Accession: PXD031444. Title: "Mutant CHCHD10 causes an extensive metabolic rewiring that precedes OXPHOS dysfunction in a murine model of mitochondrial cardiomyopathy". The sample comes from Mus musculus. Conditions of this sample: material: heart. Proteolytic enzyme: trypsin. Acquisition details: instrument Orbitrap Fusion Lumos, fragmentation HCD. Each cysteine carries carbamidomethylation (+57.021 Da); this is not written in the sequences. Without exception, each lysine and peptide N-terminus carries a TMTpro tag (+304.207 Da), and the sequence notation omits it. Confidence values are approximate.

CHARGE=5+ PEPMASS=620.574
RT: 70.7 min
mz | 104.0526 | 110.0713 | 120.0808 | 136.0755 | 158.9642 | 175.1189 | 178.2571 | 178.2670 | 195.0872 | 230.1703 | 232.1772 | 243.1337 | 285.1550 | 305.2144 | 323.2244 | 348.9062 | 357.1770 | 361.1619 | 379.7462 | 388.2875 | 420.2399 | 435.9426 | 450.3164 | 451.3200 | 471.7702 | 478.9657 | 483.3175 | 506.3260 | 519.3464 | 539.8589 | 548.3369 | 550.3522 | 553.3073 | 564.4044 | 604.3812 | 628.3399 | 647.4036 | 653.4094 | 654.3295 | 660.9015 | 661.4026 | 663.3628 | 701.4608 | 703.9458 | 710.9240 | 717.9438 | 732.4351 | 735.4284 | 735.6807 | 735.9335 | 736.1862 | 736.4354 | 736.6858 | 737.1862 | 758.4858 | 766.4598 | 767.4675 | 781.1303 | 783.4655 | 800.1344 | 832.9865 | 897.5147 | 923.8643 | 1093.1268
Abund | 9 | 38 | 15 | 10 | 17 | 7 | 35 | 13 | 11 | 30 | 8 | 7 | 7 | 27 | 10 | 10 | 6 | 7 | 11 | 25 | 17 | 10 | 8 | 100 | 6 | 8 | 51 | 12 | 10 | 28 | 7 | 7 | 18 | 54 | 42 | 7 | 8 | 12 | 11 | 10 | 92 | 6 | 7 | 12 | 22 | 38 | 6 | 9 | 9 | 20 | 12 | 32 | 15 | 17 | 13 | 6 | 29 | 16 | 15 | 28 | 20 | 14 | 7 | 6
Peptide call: DLKLENLMLDKDGHIK, probability 0.95 or DIKLENLMLDKDGHIK, probability 0.05
The I/L forms fit the peaks equally well.
Molecular formula: C114[13C]28H240N26[15N]8O38S | Calculated monoisotopic mass: 3097.8316 Da | Order not fixed by the main ion series: L2-K3, K11-D12
Peak annotations (top candidate): 451.3200 -> y1, 661.4026 -> b6²⁺, 564.4044 -> y2, 483.3175 -> b3²⁺, 604.3812 -> b5²⁺, 717.9438 -> b7²⁺, 110.0713 -> immonium H, 767.4675 -> y8²⁺, 539.8589 -> b4²⁺, 800.1344 -> b13³⁺, 305.2144 -> tag ion, 710.9240 -> y7²⁺, 832.9865 -> y9²⁺, 420.2399 -> b1, 781.1303 -> b12³⁺, 783.4655 -> b8²⁺, 897.5147 -> b10²⁺, 758.4858 -> y4, 653.4094 -> y6²⁺, 195.0872 -> internal-GH, 379.7462 -> y4²⁺, 435.9426 -> y6³⁺, 104.0526 -> immonium M, 548.3369 -> internal-DK, 701.4608 -> y3, 243.1337 -> internal-LE, 357.1770 -> internal-LEN, 663.3628 -> internal-DKD